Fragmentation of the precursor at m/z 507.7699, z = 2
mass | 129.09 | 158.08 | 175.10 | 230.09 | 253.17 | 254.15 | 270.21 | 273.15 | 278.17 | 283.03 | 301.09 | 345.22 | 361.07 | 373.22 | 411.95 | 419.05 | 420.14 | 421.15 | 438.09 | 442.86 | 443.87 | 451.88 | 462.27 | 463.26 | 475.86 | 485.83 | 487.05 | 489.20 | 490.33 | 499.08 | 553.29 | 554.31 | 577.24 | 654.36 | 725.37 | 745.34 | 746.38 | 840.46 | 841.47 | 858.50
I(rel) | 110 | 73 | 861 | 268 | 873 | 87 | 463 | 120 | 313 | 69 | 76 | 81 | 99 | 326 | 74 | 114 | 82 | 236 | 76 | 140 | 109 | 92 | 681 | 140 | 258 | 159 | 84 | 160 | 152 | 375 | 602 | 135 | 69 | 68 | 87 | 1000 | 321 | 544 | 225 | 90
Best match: LRPADTADR (prob. 99%)
Molecular formula: C41H71N15O15
Theoretical neutral mass: 1013.5254 Da
Bonds covered: 6 of 8
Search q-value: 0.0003
Protein: MTH1175-like domain family protein (DVU_2108, Q72A89)
Residues: 107-115
Species: Nitratidesulfovibrio vulgaris
Measured neutral mass: 1013.525 Da
Assignments:
| m/z | ion |
|---|---|
| 158.08 | y1-17 |
| 175.10 | y1 |
| 253.17 | b2-17 |
| 270.21 | b2 |
| 273.15 | y2-17 |
| 361.07 | y3 |
| 373.22 | y7^2 |
| 438.09 | b4 |
| 462.27 | y4 |
| 463.26 | y4 iso1 |
| 499.08 | p-18^2 |
| 553.29 | b5 |
| 554.31 | b5 iso1 |
| 577.24 | y5 |
| 654.36 | b6 |
| 725.37 | b7 |
| 745.34 | y7 |
| 746.38 | y7 iso1 |
| 840.46 | b8 |
| 841.47 | b8 iso1 |

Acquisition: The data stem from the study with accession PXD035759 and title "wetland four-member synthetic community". Cleavage enzyme: trypsin. Instrument: LTQ Orbitrap Elite (fragmentation by HCD). Fragment masses are of low resolution, good to about 0.5 m/z.